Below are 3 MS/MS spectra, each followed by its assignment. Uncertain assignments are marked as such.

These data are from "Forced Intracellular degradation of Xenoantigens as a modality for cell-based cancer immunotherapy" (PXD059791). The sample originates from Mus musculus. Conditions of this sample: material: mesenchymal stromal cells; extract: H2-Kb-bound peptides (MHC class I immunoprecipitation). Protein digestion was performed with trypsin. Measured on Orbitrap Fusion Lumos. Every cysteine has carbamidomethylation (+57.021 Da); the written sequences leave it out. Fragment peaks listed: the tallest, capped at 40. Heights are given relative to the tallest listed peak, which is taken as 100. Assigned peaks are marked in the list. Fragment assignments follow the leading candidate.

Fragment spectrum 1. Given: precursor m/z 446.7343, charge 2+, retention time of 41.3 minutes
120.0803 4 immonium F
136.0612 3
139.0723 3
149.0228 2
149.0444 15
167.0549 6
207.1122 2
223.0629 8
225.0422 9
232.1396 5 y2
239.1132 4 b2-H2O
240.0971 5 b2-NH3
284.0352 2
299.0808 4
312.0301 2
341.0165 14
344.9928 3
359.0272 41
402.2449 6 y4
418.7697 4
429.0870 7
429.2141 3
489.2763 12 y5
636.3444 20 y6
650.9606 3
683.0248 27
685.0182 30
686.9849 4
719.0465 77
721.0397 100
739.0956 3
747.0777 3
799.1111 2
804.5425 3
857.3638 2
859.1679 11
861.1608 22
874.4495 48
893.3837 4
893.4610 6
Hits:
1. QQFSGIGR (confidence 85%)
2. other (confidence 15%)
Neutral mass: 891.454 Da | Residues whose order the peaks leave open: G5-I6, G7-R8

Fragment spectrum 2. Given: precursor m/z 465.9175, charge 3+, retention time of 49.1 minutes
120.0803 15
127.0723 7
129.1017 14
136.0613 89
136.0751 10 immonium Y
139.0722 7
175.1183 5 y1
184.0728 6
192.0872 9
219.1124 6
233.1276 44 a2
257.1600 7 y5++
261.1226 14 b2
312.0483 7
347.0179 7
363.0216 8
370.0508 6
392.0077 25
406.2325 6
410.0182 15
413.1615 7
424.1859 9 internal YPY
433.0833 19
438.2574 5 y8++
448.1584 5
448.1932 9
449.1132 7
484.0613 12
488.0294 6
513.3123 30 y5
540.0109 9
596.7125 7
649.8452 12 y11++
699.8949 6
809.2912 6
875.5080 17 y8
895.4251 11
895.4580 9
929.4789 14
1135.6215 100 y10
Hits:
1. PYPYYAKPAAVR (confidence 80%)
2. other (confidence 20%)
Neutral mass: 1394.731 Da

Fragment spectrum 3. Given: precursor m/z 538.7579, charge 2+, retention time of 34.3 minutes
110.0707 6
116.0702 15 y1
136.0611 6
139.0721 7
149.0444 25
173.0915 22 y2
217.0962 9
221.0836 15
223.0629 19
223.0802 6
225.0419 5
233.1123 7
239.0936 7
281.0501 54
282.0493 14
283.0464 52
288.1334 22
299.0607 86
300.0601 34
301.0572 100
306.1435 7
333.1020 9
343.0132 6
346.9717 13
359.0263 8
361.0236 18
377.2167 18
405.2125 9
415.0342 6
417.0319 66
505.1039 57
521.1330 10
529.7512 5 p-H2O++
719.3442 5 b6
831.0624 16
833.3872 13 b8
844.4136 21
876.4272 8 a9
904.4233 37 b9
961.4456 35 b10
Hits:
1. TERFGQGGAGP (confidence 80%)
2. other (confidence 20%)
Neutral mass: 1075.501 Da